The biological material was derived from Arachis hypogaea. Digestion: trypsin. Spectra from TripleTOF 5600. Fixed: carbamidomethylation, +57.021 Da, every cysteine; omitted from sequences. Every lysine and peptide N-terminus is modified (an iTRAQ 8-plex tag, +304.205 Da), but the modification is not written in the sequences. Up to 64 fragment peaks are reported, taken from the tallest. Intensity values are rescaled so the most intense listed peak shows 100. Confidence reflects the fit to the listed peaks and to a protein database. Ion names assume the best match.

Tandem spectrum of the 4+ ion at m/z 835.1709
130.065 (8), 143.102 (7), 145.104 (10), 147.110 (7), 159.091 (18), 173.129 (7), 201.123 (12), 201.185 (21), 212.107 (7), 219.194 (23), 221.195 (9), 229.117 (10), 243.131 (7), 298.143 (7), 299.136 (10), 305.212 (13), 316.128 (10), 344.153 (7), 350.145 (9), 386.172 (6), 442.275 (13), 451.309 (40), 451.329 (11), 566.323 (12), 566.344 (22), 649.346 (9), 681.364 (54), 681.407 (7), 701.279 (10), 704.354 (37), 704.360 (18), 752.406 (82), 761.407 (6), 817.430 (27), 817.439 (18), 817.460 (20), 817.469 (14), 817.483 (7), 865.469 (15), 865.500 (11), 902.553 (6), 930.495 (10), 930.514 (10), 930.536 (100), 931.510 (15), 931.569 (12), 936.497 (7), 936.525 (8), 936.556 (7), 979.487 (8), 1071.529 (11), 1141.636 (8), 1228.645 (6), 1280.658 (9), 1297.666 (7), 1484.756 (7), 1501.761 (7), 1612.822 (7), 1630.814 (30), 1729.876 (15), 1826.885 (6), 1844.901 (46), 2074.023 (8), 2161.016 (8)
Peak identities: y1 = 451.309 | y2 = 566.344 | y3 = 681.364 | y4 = 752.406 | y5 = 865.500 | y6 = 936.525 | b1 = 442.275 | b3 = 704.360 | b4 = 817.460 | b5 = 930.536 | b7 = 1141.636 | b8 = 1228.645 | b10 = 1501.761 | b11 = 1630.814 | b12 = 1729.876 | b13 = 1844.901 | b14++ = 979.487 | b9-H2O = 1297.666 | b9-H2O++ = 649.346 | b10-NH3 = 1484.756 | b11-H2O = 1612.822 | b13-H2O = 1826.885 | b16-H2O++ = 1071.529 | internal-SL-CO = 173.129 | internal-SL = 201.123 | internal-DL = 229.117 | internal-LE = 243.131 | internal-PNS = 299.136 | internal-WE = 316.128 | immonium W = 159.091 | intact tag = 305.212
Candidates: {"HFDLLPNSSWEVDIDSLEALADDK": 0.99}
Mods: only the fixed ones; Precursor mass error: -12.9 ppm; Explained intensity: 62%; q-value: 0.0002; Measured neutral mass: 3336.654 Da; Order taken from the database: F2-D3, P6-N7, S9-W10, D15-E18